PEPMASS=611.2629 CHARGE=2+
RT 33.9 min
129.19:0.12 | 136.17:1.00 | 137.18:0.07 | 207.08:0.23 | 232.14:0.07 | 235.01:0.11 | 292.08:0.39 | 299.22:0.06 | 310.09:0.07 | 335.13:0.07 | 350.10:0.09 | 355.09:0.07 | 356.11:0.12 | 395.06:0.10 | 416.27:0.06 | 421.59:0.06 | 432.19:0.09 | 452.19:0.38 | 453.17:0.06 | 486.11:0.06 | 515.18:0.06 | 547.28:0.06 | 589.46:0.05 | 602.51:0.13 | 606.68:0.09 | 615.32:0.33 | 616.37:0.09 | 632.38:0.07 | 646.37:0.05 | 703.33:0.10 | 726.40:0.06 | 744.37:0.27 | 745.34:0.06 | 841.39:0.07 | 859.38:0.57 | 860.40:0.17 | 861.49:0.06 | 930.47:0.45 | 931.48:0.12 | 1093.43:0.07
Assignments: 232.14 y2 +GR, 395.06 y3 +Y, 452.19 y4 +G, 615.32 y5 +Y, 744.37 y6 +E, 859.38 y7 +D, 930.47 y8 +A, 1093.43 y9 +Y, 547.28 y9++, 129.19 b2 +GA, 292.08 b3 +Y, 726.40 y6-H2O, 841.39 y7-H2O, 335.13 a4, 602.51 parent-H2O++, 136.17 Imm-Y, 453.17 y4 iso1, 616.37 y5 iso1, 745.34 y6 iso1, 860.40 y7 iso1, 931.48 y8 iso1
Peptide candidates:
1. GAYADEYGYGR (prob. 0.99)
Mods: none | Monoisotopic mass: 1220.5098 Da | Cleavages seen: 8 of 10

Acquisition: Species sampled: Methylorubrum extorquens PA1. Experimental condition: strain: PA1; material: bacterial cells. The enzyme used for digestion was trypsin. The spectra come from Orbitrap Fusion, and fragmentation was by HCD. Fragment masses are of low resolution, good to about 0.5 m/z.